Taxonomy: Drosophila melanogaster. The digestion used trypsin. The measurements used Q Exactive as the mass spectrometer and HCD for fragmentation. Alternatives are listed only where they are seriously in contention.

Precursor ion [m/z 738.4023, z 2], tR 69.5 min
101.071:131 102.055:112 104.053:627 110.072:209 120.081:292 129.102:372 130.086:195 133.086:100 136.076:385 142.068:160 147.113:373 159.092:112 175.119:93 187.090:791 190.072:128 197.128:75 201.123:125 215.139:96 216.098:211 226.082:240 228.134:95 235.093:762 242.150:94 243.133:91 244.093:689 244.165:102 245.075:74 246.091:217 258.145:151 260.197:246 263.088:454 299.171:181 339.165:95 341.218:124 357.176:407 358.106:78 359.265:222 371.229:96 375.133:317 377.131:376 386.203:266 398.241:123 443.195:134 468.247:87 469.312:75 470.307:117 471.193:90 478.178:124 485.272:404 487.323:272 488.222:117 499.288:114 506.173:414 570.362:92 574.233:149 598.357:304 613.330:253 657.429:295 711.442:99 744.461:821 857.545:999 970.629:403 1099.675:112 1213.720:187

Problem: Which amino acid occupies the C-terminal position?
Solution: That is lysine (K).

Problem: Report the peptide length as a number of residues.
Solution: Number of residues: 13.

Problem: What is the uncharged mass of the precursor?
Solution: 1474.790 Da [(m/z − 1.00728) × 2].

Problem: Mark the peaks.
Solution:
| m/z | ion |
|---|---|
| 101.071 | imm Q |
| 102.055 | imm E |
| 104.053 | imm M |
| 129.102 | y(1)-H2O |
| 130.086 | y(1)-NH3 |
| 147.113 | y(1) |
| 201.123 | int. IS |
| 215.139 | int. EI-CO |
| 216.098 | int. NE-CO |
| 226.082 | int. NE-H2O |
| 228.134 | int. QV |
| 235.093 | a(2) |
| 242.150 | int. IQ |
| 243.133 | int. EI |
| 244.093 | int. NE |
| 245.075 | b(2)-H2O |
| 246.091 | int. MN |
| 258.145 | int. ISG |
| 260.197 | y(2) |
| 263.088 | b(2) |
| 299.171 | int. GIQ |
| 339.165 | int. NEI-H2O |
| 341.218 | int. IQV |
| 357.176 | int. NEI |
| 359.265 | y(3) |
| 371.229 | int. IISG |
| 375.133 | int. MNE |
| 377.131 | b(3) |
| 386.203 | int. SGIQ |
| 398.241 | int. GIQV |
| 469.312 | y(4)-H2O |
| 478.178 | a(4) |
| 487.323 | y(4) |
| 506.173 | b(4) |
| 598.357 | y(11)-H2O(2+) |
| 657.429 | y(6) |
| 744.461 | y(7) |
| 857.545 | y(8) |
| 970.629 | y(9) |
| 1099.675 | y(10) |
| 1213.720 | y(11) |

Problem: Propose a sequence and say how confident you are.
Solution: {"MMNEIISGIQVIK": "secure, 99%"}

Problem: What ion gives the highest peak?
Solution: You are looking at y(8) at m/z 857.545, which corresponds to the last 8 residues (ISGIQVIK), charge 1+.

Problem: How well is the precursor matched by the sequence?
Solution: That is an error of +0.9 ppm, since the calculated m/z is 738.4017.

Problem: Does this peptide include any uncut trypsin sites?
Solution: Zero.

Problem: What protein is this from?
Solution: Multidrug resistance protein 5, isoform E (Mrp5, A0A0B4KGI0), residues 277 to 289 (other genes whose proteins hold it: 8).